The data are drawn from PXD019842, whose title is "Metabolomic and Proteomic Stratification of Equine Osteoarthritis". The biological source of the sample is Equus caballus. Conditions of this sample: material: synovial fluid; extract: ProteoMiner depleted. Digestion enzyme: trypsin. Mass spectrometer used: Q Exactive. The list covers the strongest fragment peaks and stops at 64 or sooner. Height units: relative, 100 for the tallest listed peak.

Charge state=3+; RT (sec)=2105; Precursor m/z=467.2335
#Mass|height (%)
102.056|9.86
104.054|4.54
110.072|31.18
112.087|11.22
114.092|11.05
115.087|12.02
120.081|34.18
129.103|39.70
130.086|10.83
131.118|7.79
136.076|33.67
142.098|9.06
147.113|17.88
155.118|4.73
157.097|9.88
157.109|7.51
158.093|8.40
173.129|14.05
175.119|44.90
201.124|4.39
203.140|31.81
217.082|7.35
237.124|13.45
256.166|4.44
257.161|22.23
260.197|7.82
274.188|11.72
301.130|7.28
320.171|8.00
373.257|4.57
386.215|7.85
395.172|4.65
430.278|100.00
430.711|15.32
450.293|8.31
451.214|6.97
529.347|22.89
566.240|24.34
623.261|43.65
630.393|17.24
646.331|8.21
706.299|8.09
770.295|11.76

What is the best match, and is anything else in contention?
RYMDGM(ox)TVGVVR
Confidence in the match: 0.99

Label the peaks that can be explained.
430.278 y4
175.119 y1
623.261 b5
129.103 int VG-CO
136.076 immonium Y
566.240 b4
529.347 y5
257.161 y2-NH3
630.393 y6
173.129 int TV-CO
770.295 b6
274.188 y2
112.087 immonium R-NH3
157.097 int VG
158.093 y1-NH3
706.299 b6-CH4SO
320.171 b2
157.109 y1-H2O
451.214 b3
373.257 y3
104.054 immonium M
256.166 int VGV
201.124 int TV

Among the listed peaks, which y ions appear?
y1, y2, y3, y4, y5 and y6.